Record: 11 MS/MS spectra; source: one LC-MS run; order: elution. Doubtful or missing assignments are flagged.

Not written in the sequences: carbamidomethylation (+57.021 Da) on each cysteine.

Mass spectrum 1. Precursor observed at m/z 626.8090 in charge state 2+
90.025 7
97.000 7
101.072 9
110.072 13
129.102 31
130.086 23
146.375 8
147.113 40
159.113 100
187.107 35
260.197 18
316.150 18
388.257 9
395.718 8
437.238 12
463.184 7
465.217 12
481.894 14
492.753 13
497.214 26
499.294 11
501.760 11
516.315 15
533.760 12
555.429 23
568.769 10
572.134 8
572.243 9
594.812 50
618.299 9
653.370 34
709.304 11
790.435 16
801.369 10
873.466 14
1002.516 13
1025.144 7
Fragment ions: 147.113 (y1 +K), 260.197 (y2 +L), 388.257 (y3 +Q), 516.315 (y4 +Q), 653.370 (y5 +H), 790.435 (y6 +H), 395.718 (y6^2), 533.760 (y8^2 +EM(+15.99)), 187.107 (b2 +SV), 316.150 (b3 +E), 463.184 (b4 +M(+15.99)), 497.214 (b8^2), 129.102 (y1-18), 130.086 (y1-17), 499.294 (y4-17), 873.466 (y7-64), 1002.516 (y8-64), 501.760 (y8-64^2), 801.369 (b7-64), 159.113 (a2), 594.812 (precursor-64^2), 618.299 (precursor-17^2), 101.072 (imm. Q), 110.072 (imm. H)
Interpretation: SVEM(+15.99)HHQQLK [99%]

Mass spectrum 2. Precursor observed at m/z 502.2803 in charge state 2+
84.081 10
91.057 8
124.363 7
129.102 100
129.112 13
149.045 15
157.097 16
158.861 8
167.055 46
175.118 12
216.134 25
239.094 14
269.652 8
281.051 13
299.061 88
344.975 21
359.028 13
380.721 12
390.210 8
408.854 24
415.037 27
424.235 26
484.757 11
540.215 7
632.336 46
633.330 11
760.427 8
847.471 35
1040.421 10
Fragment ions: 175.118 (y1 +R), 390.210 (y3 +QS), 632.336 (y5 +EL), 760.427 (y6 +K), 380.721 (y6^2), 847.471 (y7 +S), 424.235 (y7^2), 157.097 (b2 +GV), 129.102 (a2), 216.134 (a3), 84.081 (imm. K-17), 129.112 (imm. R)
Interpretation: GVSKELQSR [99%]

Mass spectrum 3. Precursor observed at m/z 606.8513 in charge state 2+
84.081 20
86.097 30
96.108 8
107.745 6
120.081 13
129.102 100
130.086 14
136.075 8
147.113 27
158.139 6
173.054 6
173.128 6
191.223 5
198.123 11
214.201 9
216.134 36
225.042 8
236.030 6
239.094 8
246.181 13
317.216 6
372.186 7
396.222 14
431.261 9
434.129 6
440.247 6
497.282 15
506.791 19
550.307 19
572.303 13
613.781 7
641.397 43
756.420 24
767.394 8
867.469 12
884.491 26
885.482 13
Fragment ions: 147.113 (y1 +K), 246.181 (y2 +V), 317.216 (y3 +A), 431.261 (y4 +N), 641.397 (y6 +PI), 756.420 (y7 +D), 506.791 (y9^2 +KQ), 550.307 (y10^2 +S), 572.303 (b5), 129.102 (y1-18), 130.086 (y1-17), 440.247 (b4-17), 173.128 (a2), 198.123 (int. SK-18), 216.134 (int. SK), 372.186 (int. KQD), 396.222 (int. PINA), 84.081 (imm. K-17), 86.097 (imm. L/I)
Interpretation: LSKQDPINAVK [99%]

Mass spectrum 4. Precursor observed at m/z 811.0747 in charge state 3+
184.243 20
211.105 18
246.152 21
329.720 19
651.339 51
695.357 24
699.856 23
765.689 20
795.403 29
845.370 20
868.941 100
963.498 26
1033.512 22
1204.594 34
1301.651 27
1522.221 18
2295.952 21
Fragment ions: 795.403 (y9), 963.498 (y11 +PA), 1204.594 (y14 +PSG), 1301.651 (y15 +P), 651.339 (y15^2), 699.856 (y16^2 +P), 868.941 (y20^2), 695.357 (b10), 1033.512 (b14)
Interpretation: AAGGVGGPGAPPSGPPPSGPASGPPGGAPR [60%]

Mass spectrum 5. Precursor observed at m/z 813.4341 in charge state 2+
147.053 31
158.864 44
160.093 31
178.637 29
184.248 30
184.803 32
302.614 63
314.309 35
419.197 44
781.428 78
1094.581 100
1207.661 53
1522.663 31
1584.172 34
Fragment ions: 1094.581 (y9), 1207.661 (y10 +I), 419.197 (b4), 781.428 (precursor-64^2)
Interpretation: ISAM(+15.99)IYEETRGVLK [60%]

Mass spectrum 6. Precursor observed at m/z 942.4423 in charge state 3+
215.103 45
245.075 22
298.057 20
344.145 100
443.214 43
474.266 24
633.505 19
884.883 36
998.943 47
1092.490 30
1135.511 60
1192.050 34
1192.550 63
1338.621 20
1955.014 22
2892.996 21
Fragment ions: 474.266 (y4), 1338.621 (y11), 998.943 (y17^2), 1135.511 (y19^2 +SW), 1192.050 (y20^2 +I), 215.103 (b2 +VD), 344.145 (b3 +E), 443.214 (b4 +V), 245.075 (int. DE), 1192.550 (y20^2 M+1)
Interpretation: VDEVISWLDSNQTAEKDEYEAQQK [90%]

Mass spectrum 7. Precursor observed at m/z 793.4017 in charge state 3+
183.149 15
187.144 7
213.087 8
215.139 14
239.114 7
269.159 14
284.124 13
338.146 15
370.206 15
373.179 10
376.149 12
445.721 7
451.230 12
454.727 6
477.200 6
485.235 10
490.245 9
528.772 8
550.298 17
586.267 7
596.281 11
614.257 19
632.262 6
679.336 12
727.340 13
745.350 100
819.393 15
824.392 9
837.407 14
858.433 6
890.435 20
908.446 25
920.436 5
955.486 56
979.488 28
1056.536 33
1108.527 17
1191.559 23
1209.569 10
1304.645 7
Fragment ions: 269.159 (y2 +HI), 370.206 (y3 +T), 485.235 (y4 +D), 745.350 (y6 +PY), 373.179 (y6^2), 858.433 (y7 +I), 955.486 (y8 +P), 1056.536 (y9 +T), 528.772 (y9^2), 338.146 (b3 +EAH), 451.230 (b4 +L), 550.298 (b5 +V), 679.336 (b6 +E), 837.407 (b8 +GT), 908.446 (b9 +A), 454.727 (b9^2), 979.488 (b10 +A), 490.245 (b10^2), 1108.527 (b11 +E), 1209.569 (b12 +T), 727.340 (y6-18), 819.393 (b8-18), 890.435 (b9-18), 445.721 (b9-18^2), 1191.559 (b12-18), 596.281 (b12-18^2), 1304.645 (b13-18), 187.144 (int. TI-28), 215.139 (int. TI), 239.114 (int. TH), 376.149 (int. PYD), 477.200 (int. PYDT), 614.257 (int. PYDTH)
Interpretation: EAHLVEGTAAETITPIPYDTHI [99%]

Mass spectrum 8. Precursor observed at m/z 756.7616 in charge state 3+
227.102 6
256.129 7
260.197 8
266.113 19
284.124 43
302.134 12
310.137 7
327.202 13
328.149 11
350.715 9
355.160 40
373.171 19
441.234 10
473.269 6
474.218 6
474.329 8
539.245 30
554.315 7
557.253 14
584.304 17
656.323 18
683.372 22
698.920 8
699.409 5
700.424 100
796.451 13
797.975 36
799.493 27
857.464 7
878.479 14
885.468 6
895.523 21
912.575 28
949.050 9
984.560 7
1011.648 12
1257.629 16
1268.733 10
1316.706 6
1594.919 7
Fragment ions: 260.197 (y2 +LK), 474.329 (y4 +TL), 700.424 (y6 +PE), 350.715 (y6^2), 799.493 (y7 +V), 912.575 (y8 +L), 1011.648 (y9 +V), 1268.733 (y11 +EQ), 698.920 (y12^2 +K), 1594.919 (y14 +PT), 797.975 (y14^2), 302.134 (b3 +(+42.01)-AST), 373.171 (b4 +A), 474.218 (b5 +T), 1257.629 (b12), 284.124 (b3-18), 355.160 (b4-18), 557.253 (b6-18), 656.323 (b7-18), 227.102 (int. PE), 310.137 (int. PET-18), 327.202 (int. PTK), 328.149 (int. PET), 441.234 (int. PETL), 554.315 (int. PETLL), 584.304 (int. PTKEQ), 683.372 (int. PTKEQV)
Interpretation: (+42.01)-ASTATTVPTKEQVLVPETLLK [99%]

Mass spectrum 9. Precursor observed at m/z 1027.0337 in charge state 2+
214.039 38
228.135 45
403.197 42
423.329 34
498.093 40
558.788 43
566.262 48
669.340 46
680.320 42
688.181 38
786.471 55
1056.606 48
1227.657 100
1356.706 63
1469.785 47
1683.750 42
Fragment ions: 786.471 (y7), 1056.606 (y10 +AQA), 1227.657 (y12 +GN), 1356.706 (y13 +E), 1469.785 (y14 +L), 403.197 (b4-18), 566.262 (b5-18), 228.135 (int. LN)
Interpretation: ATFTYLEGNAQAALLDLNK [90%]

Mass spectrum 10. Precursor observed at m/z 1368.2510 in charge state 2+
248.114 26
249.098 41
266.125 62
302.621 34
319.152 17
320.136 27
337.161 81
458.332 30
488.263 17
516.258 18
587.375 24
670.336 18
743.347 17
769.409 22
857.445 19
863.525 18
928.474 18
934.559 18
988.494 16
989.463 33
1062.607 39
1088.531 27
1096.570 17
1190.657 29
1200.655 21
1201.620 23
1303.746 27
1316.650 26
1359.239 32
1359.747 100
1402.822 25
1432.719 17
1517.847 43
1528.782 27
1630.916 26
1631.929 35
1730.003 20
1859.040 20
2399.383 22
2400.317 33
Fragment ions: 458.332 (y4), 587.375 (y5 +E), 863.525 (y7 +YL), 934.559 (y8 +A), 1062.607 (y10 +GA), 1190.657 (y11 +Q), 1303.746 (y12 +I), 1402.822 (y13 +V), 1517.847 (y14 +D), 1630.916 (y15 +I), 1730.003 (y16 +V), 1859.040 (y17 +E), 2399.383 (y23), 266.125 (b2 +QH), 337.161 (b3 +A), 1432.719 (b14), 248.114 (b2-18), 249.098 (b2-17), 319.152 (b3-18), 320.136 (b3-17), 516.258 (b5-17), 988.494 (b10-18), 989.463 (b10-17), 1088.531 (b11-17), 1200.655 (b12-18), 1201.620 (b12-17), 1316.650 (b13-17), 1528.782 (b15-17), 857.445 (b17-17^2), 928.474 (b19-17^2), 1359.239 (precursor-18^2), 1359.747 (precursor-17^2), 1631.929 (y15 M+1)
Interpretation: QHAPVSGTVEVIDVIQGAAYLEVLVK [99%]

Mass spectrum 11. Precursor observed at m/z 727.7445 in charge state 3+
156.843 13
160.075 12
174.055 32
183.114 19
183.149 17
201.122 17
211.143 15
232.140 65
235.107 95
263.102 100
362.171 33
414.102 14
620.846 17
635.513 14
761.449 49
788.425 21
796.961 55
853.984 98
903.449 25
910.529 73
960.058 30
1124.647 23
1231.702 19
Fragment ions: 232.140 (y2 +GR), 1124.647 (y10), 761.449 (y14^2), 796.961 (y15^2 +A), 853.984 (y16^2 +N), 910.529 (y17^2 +L), 960.058 (y18^2 +V), 263.102 (b2 +DF), 362.171 (b3 +V), 235.107 (a2), 183.149 (int. PL-28), 211.143 (int. PL)
Interpretation: DFVLNAGALRPLLNLINDGR [90%]

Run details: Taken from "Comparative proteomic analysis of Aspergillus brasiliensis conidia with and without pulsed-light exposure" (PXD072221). Material from Aspergillus brasiliensis CBS 101740 was analysed. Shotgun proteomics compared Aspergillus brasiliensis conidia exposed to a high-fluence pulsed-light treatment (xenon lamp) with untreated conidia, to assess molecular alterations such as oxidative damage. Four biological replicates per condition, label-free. Recorded for this sample: strain: CBS 101740; material: conidia; treatment: pulsed light; dose: 1.24 J/cm2. The protein sample was treated with trypsin for digestion. The mass spectrometer was Q Exactive HF.